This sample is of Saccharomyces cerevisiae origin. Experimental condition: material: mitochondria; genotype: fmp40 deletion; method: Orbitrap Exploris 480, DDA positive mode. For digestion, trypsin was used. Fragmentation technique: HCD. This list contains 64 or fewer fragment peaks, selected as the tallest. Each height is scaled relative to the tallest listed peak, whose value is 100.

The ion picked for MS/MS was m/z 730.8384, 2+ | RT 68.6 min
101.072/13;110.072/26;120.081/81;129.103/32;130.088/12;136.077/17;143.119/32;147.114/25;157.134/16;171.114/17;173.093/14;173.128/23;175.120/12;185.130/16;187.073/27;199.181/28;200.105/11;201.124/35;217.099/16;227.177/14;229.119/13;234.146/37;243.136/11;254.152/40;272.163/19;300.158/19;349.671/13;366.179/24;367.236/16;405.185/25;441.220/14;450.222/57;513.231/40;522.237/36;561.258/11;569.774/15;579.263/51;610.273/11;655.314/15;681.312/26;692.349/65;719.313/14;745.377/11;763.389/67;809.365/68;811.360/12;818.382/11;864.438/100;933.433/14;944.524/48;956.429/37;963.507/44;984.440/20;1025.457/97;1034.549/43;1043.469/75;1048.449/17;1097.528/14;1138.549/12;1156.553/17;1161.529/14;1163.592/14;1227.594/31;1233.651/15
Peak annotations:
  120.081 F immonium
  129.103 y1-H2O+
  130.088 y1-NH3+
  136.077 Y immonium
  147.114 y1+
  187.073 b2+
  272.163 a3+
  300.158 b3+
  441.220 y3+
  655.314 y5-CH4SO+
  719.313 y5+
  818.382 y6+
  984.440 y8-CH4SO+
  1097.528 y9-CH4SO+
  1161.529 y9+
Possible identities: {"EGILDDVYDFM[+15.9949]K": "probable"}
Chemical formula: C65H97N13O23S
Calculated monoisotopic mass: 1459.6541 Da
Precursor mass error: +5.6 ppm
Cleavages seen: 6 of 11
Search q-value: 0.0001
Probably co-isolated: DLHPM[+15.9949]AQFSIAVTALESESK [z=3] - b2+ 229.119, y2+ 234.146, b3+ 366.179, y4+ 450.222, y5+ 579.263, b5+ 610.273, b6+ 681.312, y6+ 692.349, y7+ 763.389, b7+ 809.365, y8+ 864.438, y9+ 963.507, y10+ 1034.549, b9+ 1043.469, b10+ 1156.553, b11+ 1227.594